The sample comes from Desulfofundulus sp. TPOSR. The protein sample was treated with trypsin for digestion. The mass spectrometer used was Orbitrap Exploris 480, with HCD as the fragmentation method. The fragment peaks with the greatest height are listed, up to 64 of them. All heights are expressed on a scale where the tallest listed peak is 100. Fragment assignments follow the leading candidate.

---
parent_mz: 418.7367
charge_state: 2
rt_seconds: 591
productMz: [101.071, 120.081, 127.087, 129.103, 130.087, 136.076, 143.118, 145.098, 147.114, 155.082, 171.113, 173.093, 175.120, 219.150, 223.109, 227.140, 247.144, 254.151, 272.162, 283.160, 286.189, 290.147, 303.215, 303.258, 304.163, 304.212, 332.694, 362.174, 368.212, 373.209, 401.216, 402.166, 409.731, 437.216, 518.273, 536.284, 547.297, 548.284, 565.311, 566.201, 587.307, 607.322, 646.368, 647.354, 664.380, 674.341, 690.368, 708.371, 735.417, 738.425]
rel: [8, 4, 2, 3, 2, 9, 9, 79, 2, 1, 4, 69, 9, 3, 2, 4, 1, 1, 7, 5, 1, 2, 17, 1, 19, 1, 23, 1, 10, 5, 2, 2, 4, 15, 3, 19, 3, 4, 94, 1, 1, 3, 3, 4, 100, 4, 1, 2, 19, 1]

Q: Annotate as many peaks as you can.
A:
- 120.081: immonium F
- 129.103: y1-H2O
- 130.087: y1-NH3
- 143.118: int AV-CO
- 145.098: a2
- 147.114: y1
- 155.082: b2-H2O
- 171.113: int AV
- 173.093: b2
- 219.150: int VF-CO
- 247.144: int VF
- 254.151: b3-H2O
- 272.162: b3
- 283.160: y4++
- 286.189: y2-NH3
- 303.215: y2
- 332.694: y5++
- 362.174: int VFD
- 368.212: y6++
- 401.216: b4-H2O
- 409.731: prec-H2O++
- 518.273: int VFDR
- 547.297: y4-H2O
- 548.284: y4-NH3
- 565.311: y4
- 646.368: y5-H2O
- 647.354: y5-NH3
- 664.380: y5
- 735.417: y6

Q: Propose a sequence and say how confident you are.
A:
  TAVFDRK [near certain]

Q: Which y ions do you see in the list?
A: y1, y2, y4, y5 and y6.

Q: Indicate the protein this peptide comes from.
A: DUF169 domain-containing protein (GFC01_01630, A0A6N7IN06, Desulfofundulus thermobenzoicus), residues 51 to 57; it is shared, with other genes numbering 1.